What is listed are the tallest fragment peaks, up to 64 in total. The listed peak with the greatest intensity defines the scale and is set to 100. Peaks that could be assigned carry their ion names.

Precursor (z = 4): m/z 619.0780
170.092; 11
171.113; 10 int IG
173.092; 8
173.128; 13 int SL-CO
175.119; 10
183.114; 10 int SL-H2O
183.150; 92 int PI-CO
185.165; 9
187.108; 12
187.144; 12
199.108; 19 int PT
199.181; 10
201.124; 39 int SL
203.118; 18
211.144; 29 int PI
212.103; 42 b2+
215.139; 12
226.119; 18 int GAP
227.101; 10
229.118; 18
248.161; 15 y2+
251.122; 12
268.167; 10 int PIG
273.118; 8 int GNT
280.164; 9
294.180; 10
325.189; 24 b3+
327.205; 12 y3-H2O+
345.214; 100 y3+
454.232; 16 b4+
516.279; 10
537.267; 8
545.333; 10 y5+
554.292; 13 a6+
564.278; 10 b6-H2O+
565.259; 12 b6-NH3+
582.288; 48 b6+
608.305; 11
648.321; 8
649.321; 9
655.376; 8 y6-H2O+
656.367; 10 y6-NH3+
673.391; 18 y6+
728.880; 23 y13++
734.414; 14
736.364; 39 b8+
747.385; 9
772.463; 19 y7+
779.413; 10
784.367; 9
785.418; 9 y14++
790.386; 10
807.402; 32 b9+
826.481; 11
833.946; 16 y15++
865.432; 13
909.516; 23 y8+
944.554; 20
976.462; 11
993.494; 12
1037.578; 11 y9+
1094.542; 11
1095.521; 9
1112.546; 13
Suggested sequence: PNIEGAPGAPIGNTFQHVQSLPTK
Conf.: 99%
PTMs: none | Calculated monoisotopic mass: 2472.2761 Da | Matched intensity: 68% | Protein: Protein transport protein Sec31A (SEC31A, O94979) | Residues: 1082-1105 | Species: Homo sapiens | Stretches of unproven order: P1-N2, G5-A6, P7-G8, G12-F15, S20-L21, T23-K24

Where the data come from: Derived from Homo sapiens. Experimental condition: material: cell line; strain: CAOV3. The peptides result from digestion with trypsin. Fragmentation: HCD.